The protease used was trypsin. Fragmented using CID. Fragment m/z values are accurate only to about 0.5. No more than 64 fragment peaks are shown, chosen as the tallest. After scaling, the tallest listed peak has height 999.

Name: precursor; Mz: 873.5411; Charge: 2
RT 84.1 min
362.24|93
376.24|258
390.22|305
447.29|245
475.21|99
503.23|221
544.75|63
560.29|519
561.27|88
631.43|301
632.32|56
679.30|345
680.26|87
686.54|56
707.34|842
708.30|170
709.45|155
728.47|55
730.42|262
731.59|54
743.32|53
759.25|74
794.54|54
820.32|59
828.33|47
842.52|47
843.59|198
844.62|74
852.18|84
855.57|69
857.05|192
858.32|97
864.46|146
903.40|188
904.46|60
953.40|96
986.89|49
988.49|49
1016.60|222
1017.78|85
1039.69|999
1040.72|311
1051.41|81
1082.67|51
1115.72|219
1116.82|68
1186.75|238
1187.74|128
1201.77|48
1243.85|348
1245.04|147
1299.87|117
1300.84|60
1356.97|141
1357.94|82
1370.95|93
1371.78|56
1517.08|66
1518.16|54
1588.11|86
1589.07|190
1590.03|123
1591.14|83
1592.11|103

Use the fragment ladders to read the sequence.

Since the precursor at m/z 873.5411 has charge 2+, its neutral mass is 1745.068 Da.

y series from the C-terminal end, starting value H2O + H+ (19.018):
y1 376.24: +357.22 = K(+229.16)
y2 447.29: +71.05 = A
y4 631.43: +184.14 = possibly A + L/I, or P + S
y5 730.42: +98.99 = V
y6 843.59: +113.17 = L/I
y8 1039.69: +196.10 = possibly P + V
y9 1186.75: +147.06 = F
y10 1243.85: +57.10 = G
y11 1356.97: +113.12 = L/I
From the final y ion to the full peptide (MH+): 389.10 = C(+57.02) with the terminal +229.16

Take a proton (1.007) as the start and read the b series from the N-terminus:
b1 390.22: +389.21 = C(+57.02) with the terminal +229.16
b2 503.23: +113.01 = L/I
b4 707.34: +204.11 = possibly F + G, or G + M(+15.99)
b6 903.40: +196.06 = possibly P + V
b7 1016.60: +113.20 = L/I
b8 1115.72: +99.12 = V
b10 1299.87: +184.15 = possibly A + L/I, or P + S
MH+ minus water minus the last b ion: 428.19 = possibly A + K(+229.16)

That gives (+229.16)-C(+57.02)LGF<gap 196.06>LV<gap 184.15>AK(+229.16); these steps do not settle the rest. L is written for L/I.

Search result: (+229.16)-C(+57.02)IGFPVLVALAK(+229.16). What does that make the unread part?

196.06 Da is PV, whose residues add up to 196.121.
184.15 Da is AL, whose residues add up to 184.121.
Peptide mass: 1745.068 Da (calculated).

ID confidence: 99%
Fragment annotation: a1 = 362.24; y1 = 376.24; b1 = 390.22; y2 = 447.29; a2 = 475.21; b2 = 503.23; b3 or y3 = 560.29; y4 = 631.43; y4 iso1 = 632.32; y11^2 or a4 = 679.30; b4 = 707.34; b4 iso1 = 708.30; y5 = 730.42; y5 iso1 = 731.59; y6 = 843.59; y6 iso1 = 844.62; prec-18^2 = 864.46; b6 = 903.40; b6 iso1 = 904.46; a7 = 988.49; b7 = 1016.60; b7 iso1 = 1017.78; y8 = 1039.69; y8 iso1 = 1040.72; b8 = 1115.72; b8 iso1 = 1116.82; y9 = 1186.75; y9 iso1 = 1187.74; y10 = 1243.85; y10 iso1 = 1245.04; b10 = 1299.87; b10 iso1 = 1300.84; y11 = 1356.97; y11 iso1 = 1357.94